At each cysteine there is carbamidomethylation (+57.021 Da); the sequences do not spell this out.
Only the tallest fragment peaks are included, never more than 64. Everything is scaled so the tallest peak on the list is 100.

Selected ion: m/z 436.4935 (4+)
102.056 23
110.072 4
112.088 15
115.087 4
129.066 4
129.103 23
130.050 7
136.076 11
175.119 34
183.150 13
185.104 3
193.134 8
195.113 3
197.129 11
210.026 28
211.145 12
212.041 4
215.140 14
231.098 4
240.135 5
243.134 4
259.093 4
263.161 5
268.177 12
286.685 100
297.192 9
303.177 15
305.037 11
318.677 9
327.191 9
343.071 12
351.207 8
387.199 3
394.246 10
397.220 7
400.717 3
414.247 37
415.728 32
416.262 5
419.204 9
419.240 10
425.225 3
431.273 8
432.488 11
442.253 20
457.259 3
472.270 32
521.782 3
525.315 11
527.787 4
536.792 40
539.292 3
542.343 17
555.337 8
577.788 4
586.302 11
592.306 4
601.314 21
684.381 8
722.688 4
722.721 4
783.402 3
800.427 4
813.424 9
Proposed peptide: KREKEELEEIRQR 0.99
Calculated mass: 1741.9435 Da
Protein: RNA-binding protein 25 (RBM25, P49756)
Peak identities: imm. E 102.06, imm. R-NH3 112.09, y1 175.12, internal EL-CO 215.14, internal EE-CO 231.10, internal EL 243.13, internal EE 259.09, b4-NH3++ 263.16, b2-NH3 268.18, y4++ 286.69, y2 303.18, b5-H2O++ 327.19, y5++ 351.21, b3-NH3 397.22, b6++ 400.72, b3 414.25, y6++ 415.73, y3-NH3 442.25, b7++ 457.26, y7++ 472.27, b8++ 521.78, b4-NH3 525.32, y8-H2O++ 527.79, y8++ 536.79, b4 542.34, y4-NH3 555.34, b9-NH3++ 577.79, b9++ 586.30, y9-H2O++ 592.31, y9++ 601.31, y5-NH3 684.38, b6-NH3 783.40, b6 800.43, y6-NH3 813.42

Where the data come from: Source species: Homo sapiens. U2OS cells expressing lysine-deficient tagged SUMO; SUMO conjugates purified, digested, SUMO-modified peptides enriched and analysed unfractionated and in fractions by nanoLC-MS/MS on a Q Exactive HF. The sample: strain: U2OS; material: cells; method: Q Exactive HF; fraction: F1. Proteins were digested with trypsin. Fragmentation was carried out by HCD.